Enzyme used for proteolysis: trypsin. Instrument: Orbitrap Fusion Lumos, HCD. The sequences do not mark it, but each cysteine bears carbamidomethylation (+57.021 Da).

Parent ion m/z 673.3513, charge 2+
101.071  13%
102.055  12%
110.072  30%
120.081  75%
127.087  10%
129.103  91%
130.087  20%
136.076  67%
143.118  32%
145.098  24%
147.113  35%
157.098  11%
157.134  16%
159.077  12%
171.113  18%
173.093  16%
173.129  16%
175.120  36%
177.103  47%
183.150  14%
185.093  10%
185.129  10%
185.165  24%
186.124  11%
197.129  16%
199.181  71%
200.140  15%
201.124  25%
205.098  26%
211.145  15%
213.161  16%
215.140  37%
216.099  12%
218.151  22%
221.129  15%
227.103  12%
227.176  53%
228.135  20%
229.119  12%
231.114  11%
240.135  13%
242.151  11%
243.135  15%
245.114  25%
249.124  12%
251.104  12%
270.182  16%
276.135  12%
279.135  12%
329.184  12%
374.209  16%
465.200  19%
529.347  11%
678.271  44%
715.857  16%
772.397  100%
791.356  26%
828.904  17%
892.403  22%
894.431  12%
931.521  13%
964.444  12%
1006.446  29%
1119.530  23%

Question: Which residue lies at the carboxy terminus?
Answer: Arginine, written R.

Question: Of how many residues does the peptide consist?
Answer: Peptide length = 12 residues.

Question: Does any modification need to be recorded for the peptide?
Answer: No reportable modification.

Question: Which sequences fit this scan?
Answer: ILLNTLGDDESR
Estimated probability: 99%

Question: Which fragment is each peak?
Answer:
a2	199.181
b2	227.176
y6	678.271
y1	175.120
y9	1006.446
y7	791.356
y10	1119.530
y8	892.403
E immonium	102.055

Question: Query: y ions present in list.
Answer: y1, y6, y7, y8, y9 and y10.

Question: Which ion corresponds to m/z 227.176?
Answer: The ion b2 accounts for m/z 227.176: the first 2 residues (IL), charge 1+.